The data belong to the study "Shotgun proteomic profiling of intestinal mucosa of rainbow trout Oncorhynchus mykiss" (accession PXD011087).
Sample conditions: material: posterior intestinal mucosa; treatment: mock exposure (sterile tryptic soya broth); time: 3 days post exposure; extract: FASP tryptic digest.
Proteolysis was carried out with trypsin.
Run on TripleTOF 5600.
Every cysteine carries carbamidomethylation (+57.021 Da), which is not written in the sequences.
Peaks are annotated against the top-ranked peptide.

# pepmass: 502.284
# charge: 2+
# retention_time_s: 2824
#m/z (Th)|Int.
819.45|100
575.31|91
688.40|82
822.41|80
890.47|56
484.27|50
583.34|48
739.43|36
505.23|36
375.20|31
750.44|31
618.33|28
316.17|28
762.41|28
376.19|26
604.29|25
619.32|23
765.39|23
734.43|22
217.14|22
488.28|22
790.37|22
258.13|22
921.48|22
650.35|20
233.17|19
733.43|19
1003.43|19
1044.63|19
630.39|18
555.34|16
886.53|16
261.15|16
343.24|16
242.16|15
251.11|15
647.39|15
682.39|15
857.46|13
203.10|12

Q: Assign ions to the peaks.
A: 261.15 y2 +NK | 375.20 y3 +N | 488.28 y4 +I | 575.31 y5 +S | 688.40 y6 +L | 819.45 y7 +M | 890.47 y8 +A | 316.17 b3 +LAM | 857.46 b8

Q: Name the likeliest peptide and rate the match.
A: LAMLSINNK - very strong, 99%

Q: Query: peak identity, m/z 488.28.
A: Peak at m/z 488.28, assigned y4: the last 4 residues (INNK), charge 1+.

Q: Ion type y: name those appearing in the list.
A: y2, y3, y4, y5, y6, y7 and y8.

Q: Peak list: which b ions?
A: b3 and b8.

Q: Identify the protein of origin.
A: Cystatin fetuin-A-type domain-containing protein (A0A8L0DVF1), residues 43 to 51.